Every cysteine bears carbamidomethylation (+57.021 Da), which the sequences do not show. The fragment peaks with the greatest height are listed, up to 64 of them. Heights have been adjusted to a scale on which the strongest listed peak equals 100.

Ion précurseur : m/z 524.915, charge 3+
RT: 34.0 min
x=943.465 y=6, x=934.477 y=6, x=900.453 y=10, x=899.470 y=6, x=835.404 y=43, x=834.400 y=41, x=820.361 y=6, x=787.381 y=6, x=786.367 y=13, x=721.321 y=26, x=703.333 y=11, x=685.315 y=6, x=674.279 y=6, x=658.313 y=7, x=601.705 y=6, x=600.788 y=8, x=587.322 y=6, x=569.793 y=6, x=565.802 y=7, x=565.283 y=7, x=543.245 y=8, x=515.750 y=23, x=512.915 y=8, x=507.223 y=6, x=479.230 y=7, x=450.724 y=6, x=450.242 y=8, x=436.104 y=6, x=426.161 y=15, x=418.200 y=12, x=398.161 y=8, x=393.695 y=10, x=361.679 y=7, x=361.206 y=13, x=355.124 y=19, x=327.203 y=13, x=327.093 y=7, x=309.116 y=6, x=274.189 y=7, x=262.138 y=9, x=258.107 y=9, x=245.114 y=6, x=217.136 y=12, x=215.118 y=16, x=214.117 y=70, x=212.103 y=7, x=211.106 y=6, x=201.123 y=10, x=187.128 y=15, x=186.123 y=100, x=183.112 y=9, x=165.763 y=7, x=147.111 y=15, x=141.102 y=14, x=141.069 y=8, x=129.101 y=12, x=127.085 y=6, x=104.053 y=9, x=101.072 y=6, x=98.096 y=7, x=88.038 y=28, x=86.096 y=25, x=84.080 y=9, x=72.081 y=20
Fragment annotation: 147.111 = y1 +K; 786.367 = y8; 393.695 = y8(2+); 899.470 = y9 +L; 450.242 = y9(2+); 515.750 = y10(2+) +M; 565.283 = y11(2+) +V; 658.313 = y13(2+) +DA; 258.107 = b3 +EGA; 543.245 = b6 +DAV; 674.279 = b7 +M; 685.315 = b14(2+); 129.101 = y1-H2O; 186.123 = y2-H2O; 355.124 = b4-H2O; 426.161 = b5-H2O; 72.081 = immonium V; 84.080 = immonium K-NH3; 86.096 = immonium L/I; 88.038 = immonium D; 104.053 = immonium M; 187.128 = y2-H2O iso1
Best match: EGADAVMLSGETAHGK (0.90)
PTMs: none; Molecular formula: C64H105N19O25S; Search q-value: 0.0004; Observed mass: 1571.723 Da; Order not shown by the fragments: E1-A3, D4-A5, S9-H14

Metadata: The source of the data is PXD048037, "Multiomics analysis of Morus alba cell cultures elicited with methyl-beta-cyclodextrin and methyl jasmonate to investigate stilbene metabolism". This one is from Morus alba. Recorded for this sample: material: suspension culture cells; extract: total protein, phenol extraction, tryptic digest. Digestion enzyme: trypsin. MS/MS on 6550 iFunnel Q-TOF LC/MS, fragmentation by CID.